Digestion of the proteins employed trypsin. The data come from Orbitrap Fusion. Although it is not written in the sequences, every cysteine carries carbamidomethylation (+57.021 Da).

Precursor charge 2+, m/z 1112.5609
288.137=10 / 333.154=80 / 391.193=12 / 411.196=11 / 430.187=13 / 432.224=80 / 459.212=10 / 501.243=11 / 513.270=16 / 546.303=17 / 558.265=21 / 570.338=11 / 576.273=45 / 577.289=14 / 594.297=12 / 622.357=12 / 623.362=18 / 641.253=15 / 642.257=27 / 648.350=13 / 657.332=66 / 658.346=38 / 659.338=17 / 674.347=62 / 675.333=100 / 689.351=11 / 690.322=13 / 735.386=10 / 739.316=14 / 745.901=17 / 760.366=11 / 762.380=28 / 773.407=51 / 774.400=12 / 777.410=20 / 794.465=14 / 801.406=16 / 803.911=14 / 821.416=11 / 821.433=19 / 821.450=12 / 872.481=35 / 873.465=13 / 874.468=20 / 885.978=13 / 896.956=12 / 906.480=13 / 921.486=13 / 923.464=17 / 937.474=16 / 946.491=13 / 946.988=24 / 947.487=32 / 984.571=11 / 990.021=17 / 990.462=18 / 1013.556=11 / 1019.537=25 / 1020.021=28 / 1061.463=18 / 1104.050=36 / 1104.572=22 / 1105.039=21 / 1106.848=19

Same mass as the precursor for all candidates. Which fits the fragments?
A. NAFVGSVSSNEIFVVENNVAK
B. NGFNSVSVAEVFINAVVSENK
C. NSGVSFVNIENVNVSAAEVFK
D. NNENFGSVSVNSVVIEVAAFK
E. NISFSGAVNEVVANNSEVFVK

Answer A: NAFVGSVSSNEIFVVENNVAK.

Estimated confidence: very strong, 99%
Interpreted peaks: 675.333 (b7) | 333.154 (b3) | 432.224 (b4) | 657.332 (b7-H2O) | 674.347 (y6) | 773.407 (y7) | 576.273 (b6) | 1104.050 (precursor-NH3²⁺) | 872.481 (y8) | 947.487 (y18²⁺ 13C2) | 762.380 (b8) | 1020.021 (y19²⁺) | 1019.537 (y9) | 946.988 (y18²⁺ 13C) | 558.265 (b6-H2O) | 937.474 (y18-H2O²⁺) | 946.491 (y18²⁺) | 896.956 (y17²⁺) | 391.193 (int(FVGS))